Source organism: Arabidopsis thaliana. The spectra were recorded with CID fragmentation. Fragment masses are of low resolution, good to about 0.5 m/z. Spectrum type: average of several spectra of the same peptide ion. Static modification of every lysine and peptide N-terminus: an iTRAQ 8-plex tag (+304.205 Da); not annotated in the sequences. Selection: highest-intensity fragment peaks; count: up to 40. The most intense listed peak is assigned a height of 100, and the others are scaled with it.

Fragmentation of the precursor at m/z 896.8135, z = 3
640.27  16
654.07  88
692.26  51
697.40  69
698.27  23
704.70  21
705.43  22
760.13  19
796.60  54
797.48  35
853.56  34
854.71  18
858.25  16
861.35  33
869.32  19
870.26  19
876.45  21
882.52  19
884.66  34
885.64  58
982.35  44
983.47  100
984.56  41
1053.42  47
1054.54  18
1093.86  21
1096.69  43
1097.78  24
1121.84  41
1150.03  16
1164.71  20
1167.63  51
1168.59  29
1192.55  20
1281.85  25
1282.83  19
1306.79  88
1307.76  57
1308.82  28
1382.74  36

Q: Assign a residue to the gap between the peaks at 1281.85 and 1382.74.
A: Measured gap 100.89 versus residue mass 101.05: a match to threonine (T).

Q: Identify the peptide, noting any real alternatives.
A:
#1 SLSLYDIANTPGVAADVGHINTR (0.99)

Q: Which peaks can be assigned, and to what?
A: 640.27 is y5, 697.40 is y6 +G, 796.60 is y7 +V, 982.35 is y9 +AD, 1053.42 is y10 +A, 1306.79 is y13 +PGV, 654.07 is y13++, 704.70 is y14++ +T, 853.56 is y17++ +IAN, 705.43 is b4, 983.47 is b6 +YD, 1096.69 is b7 +I, 1167.63 is b8 +A, 1281.85 is b9 +N, 1382.74 is b10 +T, 1093.86 is b19++, 1150.03 is b20++ +I, 760.13 is b12-H2O++, 698.27 is y6 13C, 797.48 is y7 13C, 984.56 is b6 13C, 1054.54 is y10 13C, 1097.78 is b7 13C, 1168.59 is b8 13C, 1282.83 is b9 13C, 1307.76 is y13 13C

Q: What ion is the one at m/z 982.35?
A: At m/z 982.35 the ion is y9, which denotes the last 9 residues (ADVGHINTR), charge 1+.

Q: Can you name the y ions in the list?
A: y5, y6, y7, y9, y10, y13, y14 and y17.